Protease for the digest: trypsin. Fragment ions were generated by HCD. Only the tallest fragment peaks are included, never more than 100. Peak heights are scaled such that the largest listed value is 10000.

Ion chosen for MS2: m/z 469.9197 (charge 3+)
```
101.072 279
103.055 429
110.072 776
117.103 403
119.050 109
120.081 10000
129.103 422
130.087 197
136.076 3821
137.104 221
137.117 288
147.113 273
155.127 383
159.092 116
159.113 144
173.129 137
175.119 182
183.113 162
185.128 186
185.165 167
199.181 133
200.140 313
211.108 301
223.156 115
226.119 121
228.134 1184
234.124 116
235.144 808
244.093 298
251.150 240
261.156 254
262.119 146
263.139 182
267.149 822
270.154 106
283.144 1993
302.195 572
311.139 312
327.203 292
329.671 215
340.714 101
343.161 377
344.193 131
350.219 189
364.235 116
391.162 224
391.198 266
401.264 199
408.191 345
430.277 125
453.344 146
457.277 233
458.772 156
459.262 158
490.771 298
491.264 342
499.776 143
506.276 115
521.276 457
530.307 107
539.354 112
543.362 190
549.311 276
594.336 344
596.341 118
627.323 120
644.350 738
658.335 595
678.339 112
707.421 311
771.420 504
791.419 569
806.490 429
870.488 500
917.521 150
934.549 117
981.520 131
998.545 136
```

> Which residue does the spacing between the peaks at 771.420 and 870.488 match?
A difference of 99.068 is observed; it matches valine (V), residue mass 99.068.

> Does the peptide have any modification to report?
Yep: oxidation on M9.

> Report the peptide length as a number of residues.
Residues: 11.

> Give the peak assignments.
y1 +K: 147.113
y2 +N: 261.156
y3 +M(+15.99): 408.191
y4 +L: 521.276
y5 +H: 658.335
y5(2+): 329.671
y6 +L: 771.420
y7 +V: 870.488
y8 +Q: 998.545
y8(2+): 499.776
y9(2+) +V: 549.311
b2 +FY: 311.139
y1-18: 129.103
y1-17: 130.087
y3-64: 344.193
y3-17: 391.162
y4-64: 457.277
y5-64: 594.336
y6-64: 707.421
y7-64: 806.490
y8-64: 934.549
y8-17: 981.520
y8-17(2+): 491.264
a2: 283.144
VQ-28 internal: 200.140
LH-28 internal: 223.156
VQ internal: 228.134
YV-28 internal: 235.144
LH internal: 251.150
YV internal: 263.139
VQV internal: 327.203
VLH internal: 350.219
LHL internal: 364.235
YVQ internal: 391.198
immonium Q: 101.072
immonium H: 110.072
immonium F: 120.081
immonium Y: 136.076

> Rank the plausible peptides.
#1 FYVQVLHLM(+15.99)NK (99%)